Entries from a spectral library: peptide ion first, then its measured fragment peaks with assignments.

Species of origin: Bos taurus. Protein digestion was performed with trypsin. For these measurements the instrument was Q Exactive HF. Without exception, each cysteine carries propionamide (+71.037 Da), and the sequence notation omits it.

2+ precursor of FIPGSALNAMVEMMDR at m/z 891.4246
1521.679 45 "y14"
1424.648 17 "y13"
1367.609 16 "y12"
1280.574 16 "y11"
1209.549 34 "y10"
1106.560 10
1096.450 69 "y9"
1079.446 8 "y9-17"
1019.463 6
982.415 39 "y8"
912.390 8
911.372 38 "y7"
874.429 13
780.333 27 "y6"
761.343 100 "y14(2+)"
752.835 10 "y14-17(2+)"
752.343 13 "y14-18(2+)"
742.372 7
681.267 18 "y5"
673.362 9
630.341 7
611.311 9
594.284 11
552.224 18 "y4"
523.246 14
495.260 7
426.234 15 "internal PGSAL"
421.187 9 "y3"
398.239 14
345.212 31
343.157 6
313.151 32 "internal PGSA"
297.155 6
295.140 18
285.157 7
272.164 6
262.117 8
261.158 9 "b2"
242.114 23 "internal PGS"
233.165 48 "a2"
229.118 8 "internal VE"
227.103 7
224.103 8 "internal PGS-18"
215.139 10
213.087 7
212.962 22
204.086 10
201.123 12 "internal VE-28"
199.180 11
199.107 8
197.128 11
193.098 6
187.108 10
185.165 7
183.113 8
175.119 47 "y1"
169.132 6
169.097 9
159.091 7
155.082 15 "internal PG"
147.113 15
138.055 9
136.076 25
129.102 19
Posterior probability: 99%

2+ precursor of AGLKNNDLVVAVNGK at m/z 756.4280
1142.601 32 "y11"
1095.608 15 "b11"
1028.572 10 "y10"
925.505 19 "b9"
826.436 12 "b8"
747.912 20 "p-17(2+)"
738.919 9
700.652 11
700.309 9
699.968 12
692.397 31 "y13(2+)"
686.416 20 "y7"
635.858 21 "y12(2+)"
587.350 30 "y6"
506.224 10
488.283 46 "y5"
484.288 9 "b5"
428.209 8
417.243 22 "y4"
332.599 7
318.176 67 "y3"
303.567 11
301.149 27 "y3-17"
289.439 8
265.121 8
237.123 19
226.117 7
204.134 22 "y2"
175.118 14
147.112 20 "y1"
136.076 24
130.086 11 "y1-17"
129.102 100 "y1-18"
110.071 18
Posterior probability: 99%